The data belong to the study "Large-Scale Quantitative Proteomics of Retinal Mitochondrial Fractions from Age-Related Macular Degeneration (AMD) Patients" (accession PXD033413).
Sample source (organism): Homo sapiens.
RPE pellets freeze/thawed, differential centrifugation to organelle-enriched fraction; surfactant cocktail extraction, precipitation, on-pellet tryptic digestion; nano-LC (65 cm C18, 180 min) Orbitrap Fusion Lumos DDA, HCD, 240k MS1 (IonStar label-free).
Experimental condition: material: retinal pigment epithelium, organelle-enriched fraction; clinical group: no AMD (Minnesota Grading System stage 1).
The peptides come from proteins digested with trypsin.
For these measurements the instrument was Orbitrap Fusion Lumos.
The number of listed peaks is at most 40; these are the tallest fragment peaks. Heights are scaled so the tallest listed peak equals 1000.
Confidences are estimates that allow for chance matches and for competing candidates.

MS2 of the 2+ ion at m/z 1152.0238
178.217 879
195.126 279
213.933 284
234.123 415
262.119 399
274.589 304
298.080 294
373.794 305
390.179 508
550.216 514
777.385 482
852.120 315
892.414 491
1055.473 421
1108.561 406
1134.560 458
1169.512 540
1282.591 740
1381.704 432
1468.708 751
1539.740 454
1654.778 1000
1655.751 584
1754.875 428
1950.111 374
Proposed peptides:
- NFQC[+57.0215]VDASVLNYDC[+57.0215]DVQKK (prob. 0.99)
PTMs: carbamidomethylation on C4 and carbamidomethylation on C14
Matched intensity: 59%
Bond coverage: 12 of 18
Source protein: Disintegrin and metalloproteinase domain-containing protein 9 (ADAM9, Q13443)
Location: 631-649
Species: Homo sapiens
Observed mass: 2302.033 Da
Fragment matches: y14 at 1654.778 | y12 at 1468.708 | y10 at 1282.591 | y9 at 1169.512 | b4 at 550.216 | b3 at 390.179 | y7 at 892.414 | y6 at 777.385 | y13 at 1539.740 | y11 at 1381.704 | y8 at 1055.473 | a2 at 234.123 | b2 at 262.119